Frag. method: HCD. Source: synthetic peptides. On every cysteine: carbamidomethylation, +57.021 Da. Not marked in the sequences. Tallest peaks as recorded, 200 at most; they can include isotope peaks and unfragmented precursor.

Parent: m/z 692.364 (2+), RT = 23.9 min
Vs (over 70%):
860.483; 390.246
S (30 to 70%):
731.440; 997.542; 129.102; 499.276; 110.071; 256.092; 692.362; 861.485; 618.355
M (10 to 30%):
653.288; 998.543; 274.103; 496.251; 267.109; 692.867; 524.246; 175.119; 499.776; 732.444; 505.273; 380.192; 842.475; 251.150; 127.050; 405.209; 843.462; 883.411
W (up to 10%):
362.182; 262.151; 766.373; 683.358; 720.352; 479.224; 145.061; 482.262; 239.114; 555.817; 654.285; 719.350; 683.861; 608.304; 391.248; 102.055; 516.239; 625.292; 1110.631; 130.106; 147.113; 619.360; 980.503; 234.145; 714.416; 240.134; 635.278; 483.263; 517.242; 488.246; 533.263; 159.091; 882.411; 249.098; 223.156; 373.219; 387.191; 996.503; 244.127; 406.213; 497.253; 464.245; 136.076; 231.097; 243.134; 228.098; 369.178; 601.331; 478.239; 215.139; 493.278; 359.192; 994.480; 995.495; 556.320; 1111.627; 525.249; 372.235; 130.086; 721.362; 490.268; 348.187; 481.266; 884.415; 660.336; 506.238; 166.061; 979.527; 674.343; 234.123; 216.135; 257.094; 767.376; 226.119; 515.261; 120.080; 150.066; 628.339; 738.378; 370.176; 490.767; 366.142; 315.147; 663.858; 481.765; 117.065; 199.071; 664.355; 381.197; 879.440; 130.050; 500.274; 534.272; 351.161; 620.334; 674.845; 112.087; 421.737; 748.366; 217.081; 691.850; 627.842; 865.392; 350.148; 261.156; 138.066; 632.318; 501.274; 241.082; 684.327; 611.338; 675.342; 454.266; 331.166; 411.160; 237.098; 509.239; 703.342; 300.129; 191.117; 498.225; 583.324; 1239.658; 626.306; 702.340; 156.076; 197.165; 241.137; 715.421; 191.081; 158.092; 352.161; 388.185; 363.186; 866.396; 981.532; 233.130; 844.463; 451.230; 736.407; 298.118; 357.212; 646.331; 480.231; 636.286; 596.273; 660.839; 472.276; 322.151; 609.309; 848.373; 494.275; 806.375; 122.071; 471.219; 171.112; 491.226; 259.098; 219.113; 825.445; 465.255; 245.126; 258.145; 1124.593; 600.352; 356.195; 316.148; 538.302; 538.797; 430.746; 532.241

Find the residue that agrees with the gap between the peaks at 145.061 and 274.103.
The two peaks differ by 129.042; this matches glutamate (E), residue mass 129.043.

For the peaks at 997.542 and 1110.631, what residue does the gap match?
gap=113.089; residue=leucine or isoleucine (L/I); residue mass=113.084

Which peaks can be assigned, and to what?
175.119: y1
262.151: y2
390.246: y3
505.273: y4
618.355: y5
731.440: y6
860.483: y7
430.746: y7²⁺
997.542: y8
499.276: y8²⁺
1110.631: y9
555.817: y9²⁺
1239.658: y10
620.334: y10²⁺
663.858: y11²⁺
145.061: b2
274.103: b3
387.191: b4
524.246: b5
653.288: b6
766.373: b7
994.480: b9
158.092: y1-NH3
245.126: y2-NH3
372.235: y3-H2O
373.219: y3-NH3
488.246: y4-NH3
600.352: y5-H2O
601.331: y5-NH3
714.416: y6-NH3
842.475: y7-H2O
843.462: y7-NH3
421.737: y7-H2O²⁺
979.527: y8-H2O
490.268: y8-H2O²⁺
611.338: y10-H2O²⁺
127.050: b2-H2O
256.092: b3-H2O
369.178: b4-H2O
506.238: b5-H2O
635.278: b6-H2O
748.366: b7-H2O
117.065: a2
359.192: a4
496.251: a5
625.292: a6
738.378: a7
683.358: parent-H2O²⁺
692.362: parent²⁺
199.071: int(SE-H2O)
215.139: int(EL-CO)
216.135: int(KS)
217.081: int(SE)
223.156: int(LH-CO)
239.114: int(HE-CO)
243.134: int(EL)
244.127: int(DK)
249.098: int(HE-H2O)
251.150: int(LH)
267.109: int(HE)
357.212: int(IDK)
362.182: int(ELH-H2O)
380.192: int(ELH)
493.278: int(LHEI)
509.239: int(ELHE)
102.055: immonium E
110.071: immonium H
112.087: immonium R-NH3
257.094: b3-H2O M+1
363.186: int(ELH-H2O) M+1
381.197: int(ELH) M+1
391.248: y3 M+1
490.767: y8-H2O²⁺ M+1
497.253: a5 M+1
499.776: y8²⁺ M+1
500.274: y8²⁺ M+2
525.249: b5 M+1
556.320: y9²⁺ M+1
619.360: y5 M+1
636.286: b6-H2O M+1
664.355: y11²⁺ M+1
683.861: parent-H2O²⁺ M+1
692.867: parent²⁺ M+1
715.421: y6-NH3 M+1
732.444: y6 M+1
767.376: b7 M+1
844.463: y7-NH3 M+1
861.485: y7 M+1
998.543: y8 M+1
1111.627: y9 M+1

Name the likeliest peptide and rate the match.
1. GSELHEIIDKSR, confident, 99%

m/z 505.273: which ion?
That's y4 at m/z 505.273, in other words the last 4 residues (DKSR), charge 1+.